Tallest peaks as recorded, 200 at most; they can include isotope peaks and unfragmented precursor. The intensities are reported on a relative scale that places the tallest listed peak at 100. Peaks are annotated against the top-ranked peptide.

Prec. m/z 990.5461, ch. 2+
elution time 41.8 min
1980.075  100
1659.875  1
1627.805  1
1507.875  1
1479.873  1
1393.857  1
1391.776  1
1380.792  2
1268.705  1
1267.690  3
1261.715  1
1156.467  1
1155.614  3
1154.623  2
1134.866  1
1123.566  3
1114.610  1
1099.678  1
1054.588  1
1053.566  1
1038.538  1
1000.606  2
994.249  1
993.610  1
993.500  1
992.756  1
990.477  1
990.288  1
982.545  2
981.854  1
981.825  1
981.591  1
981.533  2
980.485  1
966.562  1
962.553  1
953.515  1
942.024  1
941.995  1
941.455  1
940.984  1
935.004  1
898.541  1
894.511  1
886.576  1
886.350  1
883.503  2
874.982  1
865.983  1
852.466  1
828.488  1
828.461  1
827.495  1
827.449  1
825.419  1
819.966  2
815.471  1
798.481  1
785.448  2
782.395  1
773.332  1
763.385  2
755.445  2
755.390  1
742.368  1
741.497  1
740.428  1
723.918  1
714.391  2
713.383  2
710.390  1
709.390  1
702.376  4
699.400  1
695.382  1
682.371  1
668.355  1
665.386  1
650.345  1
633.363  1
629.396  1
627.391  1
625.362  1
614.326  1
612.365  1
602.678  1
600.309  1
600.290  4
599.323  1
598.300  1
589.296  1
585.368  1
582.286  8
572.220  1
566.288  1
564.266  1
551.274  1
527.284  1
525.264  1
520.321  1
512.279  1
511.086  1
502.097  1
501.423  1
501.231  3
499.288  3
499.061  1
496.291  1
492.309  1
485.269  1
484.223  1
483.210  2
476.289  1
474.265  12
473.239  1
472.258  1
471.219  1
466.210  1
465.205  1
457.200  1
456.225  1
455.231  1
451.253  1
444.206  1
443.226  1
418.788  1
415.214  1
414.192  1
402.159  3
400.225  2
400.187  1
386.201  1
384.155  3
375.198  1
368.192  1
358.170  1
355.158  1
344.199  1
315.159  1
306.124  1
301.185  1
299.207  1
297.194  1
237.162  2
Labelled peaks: 375.198 y3 +AER; 474.265 y4 +V; 589.296 y5 +D; 702.376 y6 +L; 815.471 y7 +I; 1053.566 y9 +TH; 527.284 y9++; 1154.623 y10 +T; 1267.690 y11 +L; 1380.792 y12 +I; 1479.873 y13 +V; 740.428 y13++; 883.503 y17++; 400.187 b5; 501.231 b6 +T; 600.290 b7 +V; 713.383 b8 +I; 1391.776 b14; 358.170 y3-NH3; 682.371 y12-NH3++; 874.982 y17-NH3++; 483.210 b6-H2O; 582.286 b7-H2O; 695.382 b8-H2O; 981.533 precursor-H2O++; 1980.075 precursor
Best candidate: VDAGGTVILTTHILDVAER
ID confidence: 99%
PTMs: none
Theoretical neutral mass: 1979.0688 Da
Share of listed intensity explained: 59%
Taxon: Caulobacter vibrioides
Order taken from the database: V1-D2, A3-G5, T11-H12, A17-R19

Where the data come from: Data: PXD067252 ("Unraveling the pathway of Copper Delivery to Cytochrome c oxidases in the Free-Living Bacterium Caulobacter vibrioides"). Taxon: Caulobacter vibrioides NA1000. Experimental condition: strain: NA1000; material: whole cells. Protease for the digest: trypsin. The experiment used timsTOF Pro as its mass spectrometer.